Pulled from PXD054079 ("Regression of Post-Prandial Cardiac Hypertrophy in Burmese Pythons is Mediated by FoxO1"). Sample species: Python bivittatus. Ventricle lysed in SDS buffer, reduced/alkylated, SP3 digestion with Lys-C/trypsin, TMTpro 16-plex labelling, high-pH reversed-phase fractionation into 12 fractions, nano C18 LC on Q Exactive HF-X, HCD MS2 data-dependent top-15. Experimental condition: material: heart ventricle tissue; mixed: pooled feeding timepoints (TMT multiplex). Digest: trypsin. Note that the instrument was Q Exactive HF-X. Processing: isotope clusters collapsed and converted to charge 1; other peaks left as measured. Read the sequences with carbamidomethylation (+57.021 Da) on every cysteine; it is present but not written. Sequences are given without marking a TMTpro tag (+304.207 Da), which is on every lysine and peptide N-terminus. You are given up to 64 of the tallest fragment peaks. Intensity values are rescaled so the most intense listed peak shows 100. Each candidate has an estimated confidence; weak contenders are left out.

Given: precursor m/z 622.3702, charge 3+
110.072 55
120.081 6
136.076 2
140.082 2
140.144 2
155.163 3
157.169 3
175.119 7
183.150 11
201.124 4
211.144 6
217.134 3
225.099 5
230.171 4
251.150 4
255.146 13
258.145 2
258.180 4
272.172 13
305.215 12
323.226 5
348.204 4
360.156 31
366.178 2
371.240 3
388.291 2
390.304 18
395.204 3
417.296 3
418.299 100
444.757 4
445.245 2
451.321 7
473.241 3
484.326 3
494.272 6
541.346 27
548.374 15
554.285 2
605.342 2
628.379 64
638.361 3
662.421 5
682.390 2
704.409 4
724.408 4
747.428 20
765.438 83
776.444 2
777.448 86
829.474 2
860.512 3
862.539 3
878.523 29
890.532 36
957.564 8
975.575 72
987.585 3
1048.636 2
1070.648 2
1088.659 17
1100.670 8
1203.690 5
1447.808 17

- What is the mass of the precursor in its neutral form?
  Evaluating 3 × (m/z − 1.00728) gives 1864.089 Da.

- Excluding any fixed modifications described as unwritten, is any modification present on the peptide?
  No, none to report.

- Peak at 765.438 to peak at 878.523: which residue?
  The residue matching the gap of 113.085 is leucine or isoleucine (L/I), residue mass 113.084.

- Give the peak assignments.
  175.12: y(1)
272.17: y(2)
371.24: y(3)
484.33: y(4)
541.35: y(5)
628.38: y(6)
765.44: y(7)
878.52: y(8)
975.58: y(9)
1088.66: y(10)
1203.69: y(11)
1447.81: y(13)
724.41: y(13)^2
418.30: b(1)
662.42: b(3)
777.45: b(4)
890.53: b(5)
987.59: b(6)
1100.67: b(7)
255.15: y(2)-NH3
747.43: y(7)-H2O
860.51: y(8)-H2O
957.56: y(9)-H2O
1070.65: y(10)-H2O
682.39: b(10)-H2O^2
390.30: a(1)
862.54: a(5)
183.15: int. LP-CO
211.14: int. LP
225.10: int. HS
251.15: int. LH
258.15: int. SGL
348.20: int. PLH
360.16: int. PFD
395.20: int. LHSG
473.24: int. PFDL
605.34: int. PLHSGL
110.07: imm H
120.08: imm F
305.22: cleaved tag

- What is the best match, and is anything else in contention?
  IPFDLPLHSGLVPR (almost certain)

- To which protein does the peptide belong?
  Galectin (LGALS3, A0A9F2KVQ0), residues 143 to 156.

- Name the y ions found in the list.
  y1, y2, y3, y4, y5, y6, y7, y8, y9, y10, y11 and y13.

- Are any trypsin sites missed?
  None present.

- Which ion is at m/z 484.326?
  The ion at m/z 484.326 is y(4), corresponding to the last 4 residues (LVPR), charge 1+.